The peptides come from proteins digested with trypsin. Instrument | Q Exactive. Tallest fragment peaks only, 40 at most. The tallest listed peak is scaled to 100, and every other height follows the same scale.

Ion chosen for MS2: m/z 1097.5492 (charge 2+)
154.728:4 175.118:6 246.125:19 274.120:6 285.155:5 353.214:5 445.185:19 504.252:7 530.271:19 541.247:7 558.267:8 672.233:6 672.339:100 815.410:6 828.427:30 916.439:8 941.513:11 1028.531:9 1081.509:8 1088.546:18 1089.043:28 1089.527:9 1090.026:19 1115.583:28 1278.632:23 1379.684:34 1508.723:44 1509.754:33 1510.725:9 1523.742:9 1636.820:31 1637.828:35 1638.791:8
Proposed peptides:
1. C[+57.0215]LNGLKETYSSLGVPASGNAR: 99%
Molecular formula: C92H152N28O32S
Calculated mass: 2193.0848 Da
Share of listed intensity explained: 82%
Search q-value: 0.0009
Observed mass: 2193.084 Da
Labelled peaks:
175.118 y1
504.252 y5
672.339 y7
828.427 y9
941.513 y10
1028.531 y11
1115.583 y12
1278.632 y13
1379.684 y14
1508.723 y15
1636.820 y16
274.120 b2
445.185 b4
558.267 b5
815.410 b7
916.439 b8
541.247 b5-NH3
246.125 a2
530.271 a5
1088.546 precursor-H2O++
1089.043 precursor-NH3++
285.155 internal LNG
1637.828 y16 M+1